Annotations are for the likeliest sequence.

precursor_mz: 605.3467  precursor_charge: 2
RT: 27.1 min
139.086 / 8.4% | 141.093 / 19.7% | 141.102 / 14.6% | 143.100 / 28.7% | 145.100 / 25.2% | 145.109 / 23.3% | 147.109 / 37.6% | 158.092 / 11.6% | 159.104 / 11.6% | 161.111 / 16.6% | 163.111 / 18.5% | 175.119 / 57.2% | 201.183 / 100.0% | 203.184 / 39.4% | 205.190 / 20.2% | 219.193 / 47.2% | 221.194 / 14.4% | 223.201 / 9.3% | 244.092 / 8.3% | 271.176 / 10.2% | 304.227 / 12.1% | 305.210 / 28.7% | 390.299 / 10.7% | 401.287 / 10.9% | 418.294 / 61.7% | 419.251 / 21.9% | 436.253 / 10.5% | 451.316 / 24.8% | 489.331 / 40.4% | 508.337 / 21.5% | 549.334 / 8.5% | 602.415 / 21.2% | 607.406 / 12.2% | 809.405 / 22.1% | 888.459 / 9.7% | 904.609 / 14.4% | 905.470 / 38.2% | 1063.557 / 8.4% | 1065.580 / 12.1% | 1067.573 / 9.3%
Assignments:
y_1 175.119
y_3 401.287
b_1 419.251
b_4 809.405
y_1-NH3 158.092
y_2-NH3 271.176
b_5-NH3 905.470
Hits:
* (+304.21)-NFNEILR, 0.65
* (+304.21)-NFNELLR, 0.20
Leucine and isoleucine cannot be told apart here.
Measured neutral mass: 1208.679 Da

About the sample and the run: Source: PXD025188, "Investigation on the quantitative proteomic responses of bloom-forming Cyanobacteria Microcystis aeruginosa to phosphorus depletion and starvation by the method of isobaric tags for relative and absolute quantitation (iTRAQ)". This sample is of Microcystis aeruginosa origin. For digestion, trypsin was used. Instrument and fragmentation method: Q Exactive HF, HCD.